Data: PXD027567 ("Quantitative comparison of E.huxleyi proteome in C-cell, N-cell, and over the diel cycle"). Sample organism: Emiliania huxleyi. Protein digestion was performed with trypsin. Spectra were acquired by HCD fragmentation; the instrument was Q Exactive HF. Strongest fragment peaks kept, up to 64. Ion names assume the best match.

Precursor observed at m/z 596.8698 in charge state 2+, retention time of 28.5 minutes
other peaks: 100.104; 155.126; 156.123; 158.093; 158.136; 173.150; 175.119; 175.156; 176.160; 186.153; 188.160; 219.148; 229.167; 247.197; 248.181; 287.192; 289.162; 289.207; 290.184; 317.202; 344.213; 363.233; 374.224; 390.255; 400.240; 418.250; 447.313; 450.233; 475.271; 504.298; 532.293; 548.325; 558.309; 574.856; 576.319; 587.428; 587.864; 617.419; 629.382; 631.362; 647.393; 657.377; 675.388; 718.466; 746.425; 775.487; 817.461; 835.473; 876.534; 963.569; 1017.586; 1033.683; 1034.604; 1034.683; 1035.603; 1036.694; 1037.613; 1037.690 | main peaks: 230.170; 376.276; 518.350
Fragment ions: 376.276 -> y1, 447.313 -> y2, 518.350 -> y3, 617.419 -> y4, 718.466 -> y5, 775.487 -> y6, 876.534 -> y7, 317.202 -> b1, 418.250 -> b2, 475.271 -> b3, 576.319 -> b4, 675.388 -> b5, 746.425 -> b6, 817.461 -> b7, 400.240 -> b2-H2O, 558.309 -> b4-H2O, 657.377 -> b5-H2O, 289.207 -> a1, 390.255 -> a2, 548.325 -> a4, 647.393 -> a5, 587.864 -> precursor-H2O++, 230.170 -> tag ion
Best match: [+229.1629]-STGTVAAK[+229.1629]
Estimated probability: 0.99
Molecular formula: C46[13C]8H95N11[15N]2O16
Bond coverage: 7 of 7
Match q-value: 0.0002
Stretches of unproven order: none